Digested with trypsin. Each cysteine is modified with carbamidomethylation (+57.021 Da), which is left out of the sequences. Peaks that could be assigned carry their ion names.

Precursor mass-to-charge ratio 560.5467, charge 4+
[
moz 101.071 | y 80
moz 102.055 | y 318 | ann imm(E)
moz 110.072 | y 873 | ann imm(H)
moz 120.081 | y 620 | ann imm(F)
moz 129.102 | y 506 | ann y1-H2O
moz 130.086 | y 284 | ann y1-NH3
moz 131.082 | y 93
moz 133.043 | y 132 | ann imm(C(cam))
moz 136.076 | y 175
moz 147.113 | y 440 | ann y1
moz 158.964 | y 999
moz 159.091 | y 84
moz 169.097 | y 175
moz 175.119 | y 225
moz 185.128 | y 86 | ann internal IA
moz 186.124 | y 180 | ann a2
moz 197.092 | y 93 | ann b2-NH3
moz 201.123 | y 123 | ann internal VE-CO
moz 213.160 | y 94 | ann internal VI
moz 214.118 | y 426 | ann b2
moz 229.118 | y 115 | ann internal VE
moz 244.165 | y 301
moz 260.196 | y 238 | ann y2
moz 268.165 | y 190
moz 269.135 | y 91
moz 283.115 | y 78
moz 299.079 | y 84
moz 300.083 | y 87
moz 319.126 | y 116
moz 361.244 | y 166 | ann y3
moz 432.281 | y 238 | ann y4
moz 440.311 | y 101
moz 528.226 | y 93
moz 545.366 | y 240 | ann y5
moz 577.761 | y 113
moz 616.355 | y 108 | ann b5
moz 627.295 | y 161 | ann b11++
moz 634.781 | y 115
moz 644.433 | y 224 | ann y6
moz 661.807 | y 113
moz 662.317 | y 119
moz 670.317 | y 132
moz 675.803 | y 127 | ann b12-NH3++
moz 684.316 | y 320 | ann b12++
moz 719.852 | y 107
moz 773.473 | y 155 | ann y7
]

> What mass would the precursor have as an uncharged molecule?
2238.158 Da, found by subtracting 1.00728 from the m/z and multiplying the difference by 4.

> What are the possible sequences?
VNVFRPGAHCDNVEVIATLK
Posterior probability: 0.99